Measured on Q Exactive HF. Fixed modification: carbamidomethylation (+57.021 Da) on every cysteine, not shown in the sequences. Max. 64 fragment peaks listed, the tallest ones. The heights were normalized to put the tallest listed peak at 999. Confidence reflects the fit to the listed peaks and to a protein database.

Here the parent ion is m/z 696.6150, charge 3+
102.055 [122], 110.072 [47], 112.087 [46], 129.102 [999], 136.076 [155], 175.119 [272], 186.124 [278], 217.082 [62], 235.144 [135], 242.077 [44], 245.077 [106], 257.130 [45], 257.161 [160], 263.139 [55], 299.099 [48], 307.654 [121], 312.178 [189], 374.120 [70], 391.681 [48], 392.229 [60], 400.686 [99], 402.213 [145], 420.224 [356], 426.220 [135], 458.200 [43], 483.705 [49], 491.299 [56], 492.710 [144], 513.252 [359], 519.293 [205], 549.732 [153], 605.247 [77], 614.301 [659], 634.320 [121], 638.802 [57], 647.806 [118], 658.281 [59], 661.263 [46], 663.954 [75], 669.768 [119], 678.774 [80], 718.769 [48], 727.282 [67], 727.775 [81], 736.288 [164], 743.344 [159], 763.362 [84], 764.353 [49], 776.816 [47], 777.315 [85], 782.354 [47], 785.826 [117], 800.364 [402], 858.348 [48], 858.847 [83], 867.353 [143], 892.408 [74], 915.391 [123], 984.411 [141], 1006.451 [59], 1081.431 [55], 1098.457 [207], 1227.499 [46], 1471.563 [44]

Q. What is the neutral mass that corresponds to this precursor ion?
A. That works out to 2086.823 Da: (m/z − 1.00728) × 3.

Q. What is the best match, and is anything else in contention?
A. AGKYVDEENS(+79.97)DGETSNHR (0.99)

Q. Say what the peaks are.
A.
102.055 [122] imm(E), 110.072 [47] imm(H), 112.087 [46] imm(R-NH3), 129.102 [999] unassigned, 136.076 [155] imm(Y), 175.119 [272] y1, 186.124 [278] internal-GK, 217.082 [62] internal-DE-CO, 235.144 [135] internal-YV-CO, 242.077 [44] unassigned, 245.077 [106] internal-DE, 257.130 [45] y4++, 257.161 [160] b3, 263.139 [55] internal-YV, 299.099 [48] unassigned, 307.654 [121] y5++, 312.178 [189] y2, 374.120 [70] internal-DEE, 391.681 [48] y7-H2O++, 392.229 [60] a4, 400.686 [99] y7++, 402.213 [145] b4-H2O, 420.224 [356] b4, 426.220 [135] y3, 458.200 [43] y8++, 483.705 [49] unassigned, 491.299 [56] a5, 492.710 [144] y9-H3PO4++, 513.252 [359] y4, 519.293 [205] b5, 549.732 [153] y10-H3PO4++, 605.247 [77] unassigned, 614.301 [659] y5, 634.320 [121] b6, 638.802 [57] unassigned, 647.806 [118] unassigned, 658.281 [59] unassigned, 661.263 [46] unassigned, 663.954 [75] precursor-H3PO4+++, 669.768 [119] unassigned, 678.774 [80] y12-H3PO4++, 718.769 [48] unassigned, 727.282 [67] unassigned, 727.775 [81] unassigned, 736.288 [164] y13-H3PO4++, 743.344 [159] y6, 763.362 [84] b7, 764.353 [49] b7 M+1, 776.816 [47] unassigned, 777.315 [85] unassigned, 782.354 [47] y7-H2O, 785.826 [117] y14-H3PO4++, 800.364 [402] y7, 858.348 [48] unassigned, 858.847 [83] unassigned, 867.353 [143] y15-H3PO4++, 892.408 [74] b8, 915.391 [123] y8, 984.411 [141] y9-H3PO4, 1006.451 [59] b9, 1081.431 [55] unassigned, 1098.457 [207] y10-H3PO4, 1227.499 [46] y11-H3PO4, 1471.563 [44] y13-H3PO4